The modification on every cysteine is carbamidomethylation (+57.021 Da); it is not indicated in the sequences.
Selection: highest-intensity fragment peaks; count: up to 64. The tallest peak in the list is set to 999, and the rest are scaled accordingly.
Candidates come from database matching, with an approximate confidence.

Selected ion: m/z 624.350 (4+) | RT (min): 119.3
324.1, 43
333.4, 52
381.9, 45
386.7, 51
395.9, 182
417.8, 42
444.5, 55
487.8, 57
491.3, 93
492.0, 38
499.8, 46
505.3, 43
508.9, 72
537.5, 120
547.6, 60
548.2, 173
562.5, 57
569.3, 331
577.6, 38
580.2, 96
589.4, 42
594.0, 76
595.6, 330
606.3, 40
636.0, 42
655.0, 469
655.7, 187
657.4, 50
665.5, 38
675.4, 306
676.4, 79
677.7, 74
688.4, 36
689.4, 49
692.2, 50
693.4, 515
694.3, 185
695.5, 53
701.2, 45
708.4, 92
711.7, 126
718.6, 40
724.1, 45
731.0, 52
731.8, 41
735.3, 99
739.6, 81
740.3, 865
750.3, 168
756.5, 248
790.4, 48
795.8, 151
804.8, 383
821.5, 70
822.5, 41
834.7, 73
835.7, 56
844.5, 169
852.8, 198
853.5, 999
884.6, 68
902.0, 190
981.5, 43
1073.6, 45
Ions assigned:
  505.3 y4
  606.3 y5 +T
  735.3 y6 +E
  981.5 y8 +FV
  491.3 y8 2+
  655.0 y11 2+ +TLI
  711.7 y12 2+ +L
  740.3 y13 2+ +G
  804.8 y14 2+ +E
  852.8 y15 2+ +P
  569.3 y15 3+
  902.0 y16 2+ +P
  756.5 y20 3+
  580.2 b5
  693.4 b6 +L
  790.4 b7 +P
  395.9 b7 2+
  1073.6 b10 +PEG
  537.5 b10 2+
  324.1 b3-H2O
  675.4 b6-H2O
  676.4 b6-H2O isotope
  694.3 b6 isotope
Best hit: DILHTLPPEGLTLIFVETKRMA (99%)
Modified residues: none; Elemental formula: C114H188N28O32S; Theoretical neutral mass: 2493.3665 Da; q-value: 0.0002; Species: Schizosaccharomyces pombe; Observed mass: 2493.371 Da

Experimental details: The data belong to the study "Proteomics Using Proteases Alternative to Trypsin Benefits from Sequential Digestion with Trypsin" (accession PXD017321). The sample was prepared from Schizosaccharomyces pombe OY26. The sample: strain: oy26; material: whole cell lysate; extract: in-gel digest with AspN. Proteolytic enzyme: Asp-N. Which instrument and fragmentation? LTQ Orbitrap Elite and CID. MS2 resolution: low (0.5 m/z tolerance).